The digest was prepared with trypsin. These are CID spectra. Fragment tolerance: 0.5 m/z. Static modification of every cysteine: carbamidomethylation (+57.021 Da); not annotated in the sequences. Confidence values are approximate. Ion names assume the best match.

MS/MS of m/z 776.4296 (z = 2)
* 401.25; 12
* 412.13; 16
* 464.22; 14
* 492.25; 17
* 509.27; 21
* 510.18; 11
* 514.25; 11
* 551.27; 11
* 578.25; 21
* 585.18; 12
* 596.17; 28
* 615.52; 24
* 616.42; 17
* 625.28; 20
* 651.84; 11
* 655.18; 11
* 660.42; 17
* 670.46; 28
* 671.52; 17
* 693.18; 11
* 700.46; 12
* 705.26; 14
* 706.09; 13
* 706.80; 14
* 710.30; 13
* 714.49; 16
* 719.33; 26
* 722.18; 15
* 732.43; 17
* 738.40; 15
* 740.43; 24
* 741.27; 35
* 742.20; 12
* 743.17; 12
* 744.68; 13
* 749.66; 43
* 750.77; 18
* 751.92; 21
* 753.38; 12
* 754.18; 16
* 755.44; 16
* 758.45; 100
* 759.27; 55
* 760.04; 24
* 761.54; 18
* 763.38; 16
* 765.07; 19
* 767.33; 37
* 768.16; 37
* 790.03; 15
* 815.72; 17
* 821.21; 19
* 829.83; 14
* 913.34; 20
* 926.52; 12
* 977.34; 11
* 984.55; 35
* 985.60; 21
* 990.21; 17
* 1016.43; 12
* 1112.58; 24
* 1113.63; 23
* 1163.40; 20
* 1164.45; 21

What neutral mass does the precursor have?
1550.845 Da; that is (m/z − 1.00728) times 2.

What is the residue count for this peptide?
14 residues in total.

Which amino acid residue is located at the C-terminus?
R = arginine.

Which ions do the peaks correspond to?
401.25 y3, 514.25 y4, 585.18 y5, 714.49 y6, 913.34 y8, 984.55 y9, 1112.58 y10, 710.30 b7, 551.27 b5-NH3, 412.13 a4, 767.33 precursor-H2O²⁺, 985.60 y9 iso1

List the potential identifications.
PENVQAAQEALLIR, 99%

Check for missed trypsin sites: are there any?
Missed cleavages: none.

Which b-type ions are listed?
b7.

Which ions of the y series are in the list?
y3, y4, y5, y6, y8, y9 and y10.

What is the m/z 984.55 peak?
m/z 984.55 is labelled y9, which refers to the last 9 residues (AAQEALLIR), charge 1+.